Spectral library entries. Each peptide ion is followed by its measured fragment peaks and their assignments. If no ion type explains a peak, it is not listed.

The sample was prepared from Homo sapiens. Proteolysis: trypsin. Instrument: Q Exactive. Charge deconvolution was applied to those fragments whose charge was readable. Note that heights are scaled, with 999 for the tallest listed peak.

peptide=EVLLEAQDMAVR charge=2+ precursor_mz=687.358
(1145.5967, 313) y10
(1032.5068, 748) y9
(919.4277, 999) y8
(790.3870, 796) y7
(719.3528, 133) y6
(476.2599, 115) y4
(342.2022, 312) b3
(324.1898, 106) b3-H2O
(229.1177, 534) b2
(227.1744, 61) internal LL
(211.1085, 58) b2-H2O
(201.1231, 442) a2
(199.1798, 98) internal LL-CO
(175.1187, 132) y1
Probability: 99%

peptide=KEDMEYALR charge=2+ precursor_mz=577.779
(1154.5494, 999) precursor
(1026.4568, 533) y8
(1008.4528, 16) y8-H2O
(897.4119, 393) y7
(782.3840, 198) y6
(651.3444, 77) y5
(568.7747, 39) precursor-H2O^2+
(522.2995, 77) y4
(373.1718, 25) b3
(356.1406, 11) b3-NH3
(258.1441, 10) b2
(241.1172, 12) b2-NH3
(240.1335, 91) b2-H2O
(175.1188, 107) y1
(101.1075, 14) a1
Probability: 99%

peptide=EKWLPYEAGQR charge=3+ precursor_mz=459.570
(820.3917, 64) y7
(723.3362, 170) y6
(636.3516, 36) b5-H2O
(560.2781, 759) y5
(557.3069, 139) b4
(542.2667, 232) y5-H2O
(539.2953, 201) b4-H2O
(431.2364, 999) y4
(426.2124, 40) b3-H2O
(414.2080, 52) y4-NH3
(410.7004, 183) y7^2+
(390.1661, 103) internal PYE
(360.1995, 496) y3
(343.1714, 53) y3-NH3
(261.1228, 36) internal PY
(240.1346, 64) b2-H2O
(233.1272, 119) internal PY-CO
(175.1188, 175) y1
(159.0909, 142) imm W
(136.0757, 475) imm Y
(102.0552, 218) a1
Probability: 99%